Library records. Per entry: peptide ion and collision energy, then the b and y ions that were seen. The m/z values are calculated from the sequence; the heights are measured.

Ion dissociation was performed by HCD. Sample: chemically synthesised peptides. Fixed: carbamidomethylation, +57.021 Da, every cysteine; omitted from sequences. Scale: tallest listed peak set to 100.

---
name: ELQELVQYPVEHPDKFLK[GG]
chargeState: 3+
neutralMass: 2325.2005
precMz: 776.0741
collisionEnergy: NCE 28
msms:
  243.13: 17  # b2
  261.16: 3  # y1
  371.19: 32  # b3
  499.77: 3  # y7^2
  500.24: 18  # b4
  564.30: 3  # y8^2
  613.32: 12  # b5
  613.83: 4  # y9^2
  649.40: 11  # y4
  662.36: 100  # y10^2
  712.39: 8  # b6
  733.37: 3  # b12^2
  743.89: 79  # y11^2
  807.92: 40  # y12^2
  840.45: 6  # b7
  857.45: 87  # y13^2
  861.48: 45  # y6
  913.99: 43  # y14^2
  978.51: 47  # y15^2
  998.54: 21  # y7
  1033.53: 5  # b17^2
  1042.54: 13  # y16^2
  1127.58: 8  # y8
  1226.65: 6  # y9
  1323.71: 53  # y10
  1486.77: 12  # y11

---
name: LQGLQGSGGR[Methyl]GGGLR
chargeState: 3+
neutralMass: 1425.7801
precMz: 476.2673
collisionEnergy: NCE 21
msms:
  242.15: 14  # b2
  299.17: 3  # b3
  412.26: 1  # b4
  444.24: 9  # y10^2
  508.27: 12  # y11^2
  564.82: 5  # y12^2
  593.33: 100  # y13^2
  657.36: 6  # y14^2

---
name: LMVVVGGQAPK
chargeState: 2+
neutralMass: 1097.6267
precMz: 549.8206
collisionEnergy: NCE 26
msms:
  244.17: 18  # y2
  245.13: 91  # b2
  315.20: 9  # y3
  344.20: 57  # b3
  427.76: 12  # y9^2
  443.27: 34  # b4
  500.28: 17  # y5
  542.34: 11  # b5
  557.30: 81  # y6
  656.37: 100  # y7
  755.44: 88  # y8
  854.51: 98  # y9
  985.55: 5  # y10

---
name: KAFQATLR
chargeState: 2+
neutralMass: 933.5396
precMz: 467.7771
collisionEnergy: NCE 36
msms:
  175.12: 29  # y1
  200.14: 7  # b2
  288.20: 5  # y2
  347.21: 2  # b3
  389.25: 9  # y3
  460.29: 32  # y4
  588.35: 36  # y5
  735.41: 88  # y6
  806.45: 100  # y7

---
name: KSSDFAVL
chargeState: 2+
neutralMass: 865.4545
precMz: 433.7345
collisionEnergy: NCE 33
msms:
  132.10: 91  # y1
  216.13: 3  # b2
  231.17: 19  # y2
  283.13: 1  # b5^2
  303.17: 3  # b3
  418.19: 31  # b4
  564.30: 2  # y5
  565.26: 39  # b5
  636.30: 100  # b6
  735.37: 26  # b7

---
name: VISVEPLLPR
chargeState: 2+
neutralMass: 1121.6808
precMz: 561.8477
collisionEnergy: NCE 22
msms:
  213.16: 50  # b2
  272.17: 8  # y2
  298.20: 3  # y5^2
  300.19: 10  # b3
  362.72: 3  # y6^2
  385.26: 2  # y3
  399.26: 4  # b4
  455.77: 9  # y8^2
  512.31: 6  # y9^2
  528.30: 13  # b5
  595.39: 47  # y5
  724.44: 26  # y6
  823.50: 12  # y7
  851.52: 2  # b8
  910.54: 100  # y8
  1023.62: 2  # y9

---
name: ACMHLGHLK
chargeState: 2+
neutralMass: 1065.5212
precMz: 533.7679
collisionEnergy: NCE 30
msms:
  147.11: 89  # y1
  232.08: 100  # b2
  260.20: 48  # y2
  352.71: 29  # y6^2
  363.12: 3  # b3
  397.26: 15  # y3
  404.17: 42  # b7^2
  418.23: 39  # y7^2
  454.28: 74  # y4
  460.72: 17  # b8^2
  498.25: 76  # y8^2
  500.17: 42  # b4
  567.36: 60  # y5
  613.26: 29  # b5
  670.28: 26  # b6
  704.42: 89  # y6
  807.34: 70  # b7
  835.46: 98  # y7
  920.42: 34  # b8
  995.49: 5  # y8

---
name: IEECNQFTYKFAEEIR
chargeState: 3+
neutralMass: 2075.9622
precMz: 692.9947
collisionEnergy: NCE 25
msms:
  175.12: 1  # y1
  243.13: 31  # b2
  288.20: 4  # y2
  372.18: 5  # b3
  417.25: 2  # y3
  446.75: 2  # y7^2
  528.28: 3  # y8^2
  532.21: 1  # b4
  546.29: 3  # y4
  578.80: 5  # y9^2
  617.33: 4  # y5
  652.34: 7  # y10^2
  716.37: 3  # y11^2
  764.39: 6  # y6
  773.39: 10  # y12^2
  853.40: 23  # y13^2
  892.49: 2  # y7
  917.93: 100  # y14^2
  982.45: 40  # y15^2

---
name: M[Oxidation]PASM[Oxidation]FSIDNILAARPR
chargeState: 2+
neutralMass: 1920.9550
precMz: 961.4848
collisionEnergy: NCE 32
msms:
  175.12: 52  # y1
  245.10: 23  # b2
  272.17: 47  # y2
  316.13: 11  # b3
  403.16: 13  # b4
  455.78: 31  # y8^2
  499.31: 8  # y4
  570.35: 13  # y5
  683.43: 6  # y6
  686.89: 15  # y12^2
  796.52: 8  # y7
  803.92: 6  # y14^2
  839.44: 14  # y15^2
  887.97: 23  # y16^2
  910.56: 100  # y8
  1012.41: 12  # b9
  1025.59: 11  # y9
  1225.70: 9  # y11
  1372.77: 14  # y12